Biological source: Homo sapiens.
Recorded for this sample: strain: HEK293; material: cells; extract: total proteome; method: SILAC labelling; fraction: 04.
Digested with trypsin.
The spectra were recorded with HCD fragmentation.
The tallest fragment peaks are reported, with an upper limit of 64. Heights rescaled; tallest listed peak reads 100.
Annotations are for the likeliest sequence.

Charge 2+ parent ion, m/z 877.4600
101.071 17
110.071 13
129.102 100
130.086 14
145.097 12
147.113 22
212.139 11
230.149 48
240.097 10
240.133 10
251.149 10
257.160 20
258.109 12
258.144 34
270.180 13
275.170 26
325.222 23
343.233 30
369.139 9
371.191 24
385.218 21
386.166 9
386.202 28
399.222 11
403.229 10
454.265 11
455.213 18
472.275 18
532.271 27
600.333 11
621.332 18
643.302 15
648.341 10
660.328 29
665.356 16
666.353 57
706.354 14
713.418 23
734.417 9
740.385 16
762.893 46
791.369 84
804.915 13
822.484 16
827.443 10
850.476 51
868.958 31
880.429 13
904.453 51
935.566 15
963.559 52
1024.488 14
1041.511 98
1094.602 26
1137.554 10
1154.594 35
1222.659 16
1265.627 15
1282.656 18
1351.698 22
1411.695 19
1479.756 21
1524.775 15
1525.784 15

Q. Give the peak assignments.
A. 101.071 (Imm-Q); 110.071 (Imm-H); 129.102 (y1-18); 130.086 (y1-17); 147.113 (y1); 212.139 (b2-18); 230.149 (b2); 240.097 (internal-EQ-18); 251.149 (internal-LH); 257.160 (y2-18); 258.109 (internal-EQ); 258.144 (y2-17); 275.170 (y2); 325.222 (b3-18); 343.233 (b3); 371.191 (internal-LEQ); 385.218 (y3-18); 386.166 (internal-QEQ); 386.202 (y3-17); 403.229 (y3); 454.265 (b4-18); 472.275 (b4); 532.271 (y4); 600.333 (b5); 643.302 (y5-17); 660.328 (y5); 706.354 (y11^2+); 713.418 (b6); 740.385 (b12^2+); 762.893 (y12^2+); 791.369 (y6); 822.484 (a7); 850.476 (b7); 868.958 (precursor-17^2+); 904.453 (y7); 935.566 (a8); 963.559 (b8); 1024.488 (y8-17); 1041.511 (y8); 1094.602 (b9); 1154.594 (y9); 1222.659 (b10); 1265.627 (y10-17); 1282.656 (y10); 1351.698 (b11); 1411.695 (y11); 1479.756 (b12); 1524.775 (y12); 1525.784 (y12 iso1)

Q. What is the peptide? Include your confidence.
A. TKLEQLHIMQEQQK, 0.90